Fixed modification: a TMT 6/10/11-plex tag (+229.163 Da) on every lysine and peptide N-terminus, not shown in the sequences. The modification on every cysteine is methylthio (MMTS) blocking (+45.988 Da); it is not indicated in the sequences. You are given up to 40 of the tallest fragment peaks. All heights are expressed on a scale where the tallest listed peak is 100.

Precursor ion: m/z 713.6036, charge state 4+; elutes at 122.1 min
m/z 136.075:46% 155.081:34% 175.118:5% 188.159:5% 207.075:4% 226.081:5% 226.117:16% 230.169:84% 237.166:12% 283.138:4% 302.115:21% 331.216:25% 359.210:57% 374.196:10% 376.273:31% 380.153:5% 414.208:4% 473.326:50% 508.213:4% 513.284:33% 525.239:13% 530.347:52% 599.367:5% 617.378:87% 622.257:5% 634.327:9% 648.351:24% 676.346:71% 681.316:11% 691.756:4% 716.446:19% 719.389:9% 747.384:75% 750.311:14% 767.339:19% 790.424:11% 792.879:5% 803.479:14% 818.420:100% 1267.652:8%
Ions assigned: y1 +K at 376.273, y2 +P at 473.326, y2++ at 237.166, y3 +G at 530.347, y4 +S at 617.378, y5 +V at 716.446, y6 +S at 803.479, y10 at 1267.652, y10++ at 634.327, b1 +E at 359.210, b3 +PG at 513.284, b4 +Y at 676.346, b5 +A at 747.384, b6 +A at 818.420, y4-H2O at 599.367, a1 at 331.216, a4 at 648.351, a5 at 719.389, a6 at 790.424, internal PG at 155.081, internal QP at 226.117, internal QPG at 283.138, internal PGM[+15.9949] at 302.115, internal PGAGNQ at 525.239, imm Y at 136.075, cleaved tag at 230.169
Leading candidate: EPGYAAPGAGNQNQPGM[+15.9949]YSVSGPK (prob. 99%)
Modified residues: oxidation on M17; Formula: C118[13C]8H193N31[15N]2O40S; Calculated mass: 2850.4012 Da; Precursor error: -5.6 ppm; Explained intensity: 90%; Organism: Rattus norvegicus; Observed mass: 2850.385 Da

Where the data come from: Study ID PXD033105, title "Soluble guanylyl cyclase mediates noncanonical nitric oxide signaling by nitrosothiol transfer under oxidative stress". The study covers Mus musculus and Rattus norvegicus. Digestion protease: trypsin. The peptides were measured on Q Exactive HF.